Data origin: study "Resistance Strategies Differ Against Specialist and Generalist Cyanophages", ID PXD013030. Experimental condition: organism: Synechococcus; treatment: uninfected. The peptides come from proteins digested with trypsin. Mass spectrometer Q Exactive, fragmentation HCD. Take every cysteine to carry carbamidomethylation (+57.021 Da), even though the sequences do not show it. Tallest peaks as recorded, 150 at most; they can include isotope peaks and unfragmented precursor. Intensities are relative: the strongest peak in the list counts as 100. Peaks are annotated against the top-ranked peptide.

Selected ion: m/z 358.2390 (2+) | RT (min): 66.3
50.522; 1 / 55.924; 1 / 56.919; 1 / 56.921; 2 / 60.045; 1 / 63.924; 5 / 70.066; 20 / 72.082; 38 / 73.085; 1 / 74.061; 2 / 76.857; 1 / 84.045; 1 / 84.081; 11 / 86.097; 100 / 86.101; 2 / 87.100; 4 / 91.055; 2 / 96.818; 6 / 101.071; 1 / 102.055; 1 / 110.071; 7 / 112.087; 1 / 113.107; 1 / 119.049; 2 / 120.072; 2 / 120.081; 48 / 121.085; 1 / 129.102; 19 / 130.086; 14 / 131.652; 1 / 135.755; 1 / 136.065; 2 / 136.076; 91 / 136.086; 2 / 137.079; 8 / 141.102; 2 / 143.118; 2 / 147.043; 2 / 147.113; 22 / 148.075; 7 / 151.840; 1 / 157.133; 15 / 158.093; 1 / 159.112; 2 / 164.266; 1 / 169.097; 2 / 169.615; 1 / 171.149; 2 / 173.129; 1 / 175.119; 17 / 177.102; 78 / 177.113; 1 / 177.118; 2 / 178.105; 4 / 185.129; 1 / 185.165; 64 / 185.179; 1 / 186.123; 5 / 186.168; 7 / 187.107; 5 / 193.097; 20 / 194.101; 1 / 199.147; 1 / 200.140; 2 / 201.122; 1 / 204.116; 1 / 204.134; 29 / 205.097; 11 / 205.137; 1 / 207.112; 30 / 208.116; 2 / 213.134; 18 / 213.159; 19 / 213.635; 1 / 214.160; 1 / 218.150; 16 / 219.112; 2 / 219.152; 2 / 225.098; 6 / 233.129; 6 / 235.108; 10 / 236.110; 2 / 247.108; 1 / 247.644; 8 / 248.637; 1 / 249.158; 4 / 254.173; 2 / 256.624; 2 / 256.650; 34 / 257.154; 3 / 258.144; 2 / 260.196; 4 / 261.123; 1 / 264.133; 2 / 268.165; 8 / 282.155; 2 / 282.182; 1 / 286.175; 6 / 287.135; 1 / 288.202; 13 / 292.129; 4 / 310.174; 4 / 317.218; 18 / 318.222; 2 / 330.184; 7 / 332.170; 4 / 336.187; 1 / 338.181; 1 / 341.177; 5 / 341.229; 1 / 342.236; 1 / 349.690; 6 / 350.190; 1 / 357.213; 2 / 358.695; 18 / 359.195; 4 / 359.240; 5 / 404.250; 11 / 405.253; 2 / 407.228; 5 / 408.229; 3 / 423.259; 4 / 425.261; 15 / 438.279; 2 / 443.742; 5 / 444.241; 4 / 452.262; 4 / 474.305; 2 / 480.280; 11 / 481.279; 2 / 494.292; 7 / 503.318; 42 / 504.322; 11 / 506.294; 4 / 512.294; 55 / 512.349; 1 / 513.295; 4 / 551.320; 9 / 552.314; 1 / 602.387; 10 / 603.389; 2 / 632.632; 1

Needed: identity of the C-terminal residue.
That is lysine (K).

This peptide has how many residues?
A total of 7 residues.

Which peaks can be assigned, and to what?
147.113 is y1 +K, 218.150 is y2 +A, 317.218 is y3 +V, 404.250 is y4 +S, 503.318 is y5 +V, 602.387 is y6 +V, 213.159 is b2 +LV, 129.102 is y1-H2O, 130.086 is y1-NH3, 200.140 is y2-H2O, 201.122 is y2-NH3, 185.165 is a2, 258.144 is SVA internal, 268.165 is VVS-H2O internal, 286.175 is VVS internal, 357.213 is VSVA internal, 60.045 is imm. S, 72.082 is imm. V, 84.081 is imm. K-NH3, 86.097 is imm. L/I, 73.085 is imm. V+i, 87.100 is imm. L/I+i, 186.168 is a2+i, 219.152 is y2+i, 318.222 is y3+i, 405.253 is y4+i, 504.322 is y5+i, 603.389 is y6+i

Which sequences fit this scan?
LVVSVAK, probability 99%

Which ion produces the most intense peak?
The ion imm. L/I gives the peak at m/z 86.097; it corresponds to the immonium ion of leucine or isoleucine.